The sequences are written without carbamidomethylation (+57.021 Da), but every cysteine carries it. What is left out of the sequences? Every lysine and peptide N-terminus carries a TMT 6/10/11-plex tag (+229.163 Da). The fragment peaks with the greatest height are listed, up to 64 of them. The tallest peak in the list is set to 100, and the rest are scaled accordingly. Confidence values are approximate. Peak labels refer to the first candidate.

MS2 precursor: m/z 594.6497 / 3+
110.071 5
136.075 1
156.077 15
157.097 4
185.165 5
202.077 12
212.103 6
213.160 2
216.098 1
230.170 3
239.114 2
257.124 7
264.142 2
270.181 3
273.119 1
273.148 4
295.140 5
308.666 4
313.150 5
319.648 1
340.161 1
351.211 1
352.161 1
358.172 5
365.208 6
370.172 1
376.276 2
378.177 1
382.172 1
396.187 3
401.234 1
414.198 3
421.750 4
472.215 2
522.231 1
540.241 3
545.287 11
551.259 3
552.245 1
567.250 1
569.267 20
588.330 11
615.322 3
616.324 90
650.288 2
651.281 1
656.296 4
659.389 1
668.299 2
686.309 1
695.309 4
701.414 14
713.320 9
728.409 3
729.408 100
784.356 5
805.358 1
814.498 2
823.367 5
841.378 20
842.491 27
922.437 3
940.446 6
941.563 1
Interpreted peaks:
- y1, 156.077
- y2, 257.124
- y3, 358.172
- y4, 472.215
- y5, 569.267
- y6, 656.296
- y7, 713.320
- y8, 784.356
- y9, 841.378
- y10, 940.446
- b2, 401.234
- b4, 545.287
- b5, 616.324
- b6, 729.408
- b7, 842.491
- b8, 941.563
- y2-H2O, 239.114
- y3-H2O, 340.161
- y5-H2O, 551.259
- y5-NH3, 552.245
- y6-H2O^2, 319.648
- y7-H2O, 695.309
- y9-H2O, 823.367
- y10-H2O, 922.437
- a5, 588.330
- a6, 701.414
- a7, 814.498
- VG internal, 157.097
- IV-CO internal, 185.165
- PN internal, 212.103
- IV internal, 213.160
- NT internal, 216.098
- IVG internal, 270.181
- GAGS internal, 273.119
- PNT-H2O internal, 295.140
- PNT internal, 313.150
- PNTT internal, 414.198
- imm(H), 110.071
- whole tag, 230.170
Proposed sequence: GNSGAIIVGAGSPNTTH
Chance of being right: 0.99
Chemical formula: C72[13C]4H125N22[15N]O26; Mass error: +0.1 ppm; Intensity explained: 86%; Bonds covered: 14 of 16; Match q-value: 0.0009; Precursor neutral mass: 1780.927 Da; Cleavage: one end was not made by the enzyme; Residues whose order the peaks leave open: G1-N2, S3-G4

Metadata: The specimen is from Chryseobacterium sp. P567. Recorded for this sample: strain: WX1; material: cells; time: 24 h; medium: doxycycline degradation medium. Peptides were generated by digestion with trypsin. Acquisition: HCD on Orbitrap Exploris 480.